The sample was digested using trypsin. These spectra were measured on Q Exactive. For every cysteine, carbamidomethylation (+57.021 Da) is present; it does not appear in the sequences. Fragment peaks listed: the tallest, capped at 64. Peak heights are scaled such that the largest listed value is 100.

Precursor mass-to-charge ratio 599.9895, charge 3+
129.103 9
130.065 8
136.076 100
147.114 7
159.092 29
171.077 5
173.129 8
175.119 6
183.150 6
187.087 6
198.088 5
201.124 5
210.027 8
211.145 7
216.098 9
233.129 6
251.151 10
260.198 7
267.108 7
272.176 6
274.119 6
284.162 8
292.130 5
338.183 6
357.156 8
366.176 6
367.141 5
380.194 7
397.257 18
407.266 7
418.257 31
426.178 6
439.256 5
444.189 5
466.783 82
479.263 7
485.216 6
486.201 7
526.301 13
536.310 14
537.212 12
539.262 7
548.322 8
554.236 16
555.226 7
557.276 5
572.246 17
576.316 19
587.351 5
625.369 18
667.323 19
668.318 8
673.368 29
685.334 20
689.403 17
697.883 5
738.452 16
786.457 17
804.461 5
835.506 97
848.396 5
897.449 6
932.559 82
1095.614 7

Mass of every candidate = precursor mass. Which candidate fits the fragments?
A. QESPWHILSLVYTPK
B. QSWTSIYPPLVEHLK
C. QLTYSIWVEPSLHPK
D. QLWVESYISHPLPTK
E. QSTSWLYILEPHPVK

QSWTSIYPPLVEHLK, candidate B.

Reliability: 0.99
Peak labels:
129.103: y1-H2O
136.076: imm(Y)
147.114: y1
159.092: imm(W)
173.129: internal-SI-CO
183.150: internal-PL-CO
198.088: b2-H2O
201.124: internal-SI
211.145: internal-PL
216.098: b2
251.151: internal-HL
260.198: y2
267.108: internal-EH
274.119: internal-SW
366.176: internal-VEH
380.194: internal-EHL
397.257: y3
407.266: internal-PPLV
418.257: y7^2+
439.256: internal-PLVE
466.783: y8^2+
479.263: internal-LVEH
485.216: b4-H2O
486.201: b4-NH3
526.301: y4
536.310: internal-PPLVE
572.246: b5-H2O
576.316: internal-PLVEH
625.369: y5
673.368: internal-PPLVEH
685.334: b6-H2O
689.403: internal-PLVEHL
738.452: y6
835.506: y7
848.396: b7-H2O
932.559: y8
1095.614: y9